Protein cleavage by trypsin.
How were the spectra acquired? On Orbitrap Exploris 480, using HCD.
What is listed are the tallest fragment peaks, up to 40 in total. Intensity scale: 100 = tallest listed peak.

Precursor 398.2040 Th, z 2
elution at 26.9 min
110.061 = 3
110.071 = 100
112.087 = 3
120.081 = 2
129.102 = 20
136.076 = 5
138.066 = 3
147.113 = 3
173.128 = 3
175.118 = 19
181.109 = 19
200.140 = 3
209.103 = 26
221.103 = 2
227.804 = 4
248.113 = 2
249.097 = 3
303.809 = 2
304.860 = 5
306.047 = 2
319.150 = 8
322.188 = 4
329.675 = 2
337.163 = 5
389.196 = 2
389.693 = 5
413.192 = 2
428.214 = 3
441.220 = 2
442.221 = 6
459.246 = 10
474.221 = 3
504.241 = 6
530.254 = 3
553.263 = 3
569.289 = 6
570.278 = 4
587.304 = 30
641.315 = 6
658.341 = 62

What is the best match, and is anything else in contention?
HAIPDDK [strong]

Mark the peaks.
- imm(H), 110.071
- y(6), 658.341
- y(5), 587.304
- b(2), 209.103
- y(1)-H2O, 129.102
- a(2), 181.109
- y(6)-NH3, 641.315
- y(5)-H2O, 569.289
- prec-NH3++, 389.693
- b(3), 322.188
- y(5)-NH3, 570.278
- y(1), 147.113
- y(4), 474.221
- prec-H2O++, 389.196
- y(6)++, 329.675

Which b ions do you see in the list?
b2 and b3.

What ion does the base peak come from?
The peak at m/z 110.071 is the ion imm(H), which here means the immonium ion of histidine.

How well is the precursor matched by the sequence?
By calculation the m/z is 398.2034, which means an error of +1.5 ppm.

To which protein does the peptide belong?
Endothelin-converting enzyme-like 1 (Ecel1, Q9JMI0), residues 139 to 145.